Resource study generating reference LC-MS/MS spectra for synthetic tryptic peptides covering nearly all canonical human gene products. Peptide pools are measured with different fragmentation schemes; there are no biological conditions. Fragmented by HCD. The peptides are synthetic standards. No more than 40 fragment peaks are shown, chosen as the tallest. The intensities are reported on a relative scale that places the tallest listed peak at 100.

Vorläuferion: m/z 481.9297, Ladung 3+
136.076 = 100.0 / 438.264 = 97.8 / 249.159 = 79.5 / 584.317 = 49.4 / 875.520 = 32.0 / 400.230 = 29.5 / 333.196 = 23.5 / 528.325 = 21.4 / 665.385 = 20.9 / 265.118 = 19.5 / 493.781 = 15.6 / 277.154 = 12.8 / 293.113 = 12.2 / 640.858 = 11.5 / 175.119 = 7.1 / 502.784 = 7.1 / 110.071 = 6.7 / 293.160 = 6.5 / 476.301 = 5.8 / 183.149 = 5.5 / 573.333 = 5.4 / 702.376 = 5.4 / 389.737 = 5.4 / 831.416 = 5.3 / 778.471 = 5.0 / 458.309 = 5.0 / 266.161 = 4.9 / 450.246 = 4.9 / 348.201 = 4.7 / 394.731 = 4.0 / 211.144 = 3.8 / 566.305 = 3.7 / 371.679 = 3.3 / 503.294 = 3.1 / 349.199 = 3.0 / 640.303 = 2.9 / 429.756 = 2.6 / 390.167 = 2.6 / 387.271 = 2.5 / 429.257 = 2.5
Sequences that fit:
1) YIYEPLHKPQR (99%)
Error: +0.2 ppm | Backbone bonds with an ion: 9 of 10 | Observed mass: 1442.767 Da | Order not fixed by the main ion series: P9-Q10
Assignments:
136.076 = 100.0 <imm Y> / 438.264 = 97.8 <y(7)^2+> / 249.159 = 79.5 <a(2)> / 584.317 = 49.4 <y(9)^2+> / 875.520 = 32.0 <y(7)> / 400.230 = 29.5 <y(3)> / 333.196 = 23.5 <y(5)^2+> / 528.325 = 21.4 <y(4)> / 665.385 = 20.9 <y(5)> / 265.118 = 19.5 <int(YE-28)> / 493.781 = 15.6 <y(8)-18^2+> / 277.154 = 12.8 <b(2)> / 293.113 = 12.2 <int(YE)> / 640.858 = 11.5 <y(10)^2+> / 175.119 = 7.1 <y(1)> / 502.784 = 7.1 <y(8)^2+> / 110.071 = 6.7 <imm H> / 293.160 = 6.5 <unassigned> / 476.301 = 5.8 <int(PLHK)> / 183.149 = 5.5 <int(PL-28)> / 573.333 = 5.4 <unassigned> / 702.376 = 5.4 <unassigned> / 389.737 = 5.4 <y(6)^2+> / 831.416 = 5.3 <unassigned> / 778.471 = 5.0 <y(6)> / 458.309 = 5.0 <unassigned> / 266.161 = 4.9 <int(HK)> / 450.246 = 4.9 <unassigned> / 348.201 = 4.7 <int(PLH)> / 394.731 = 4.0 <unassigned> / 211.144 = 3.8 <int(PL)> / 566.305 = 3.7 <unassigned> / 371.679 = 3.3 <unassigned> / 503.294 = 3.1 <unassigned> / 349.199 = 3.0 <unassigned> / 640.303 = 2.9 <unassigned> / 429.756 = 2.6 <unassigned> / 390.167 = 2.6 <int(YEP)> / 387.271 = 2.5 <unassigned> / 429.257 = 2.5 <unassigned>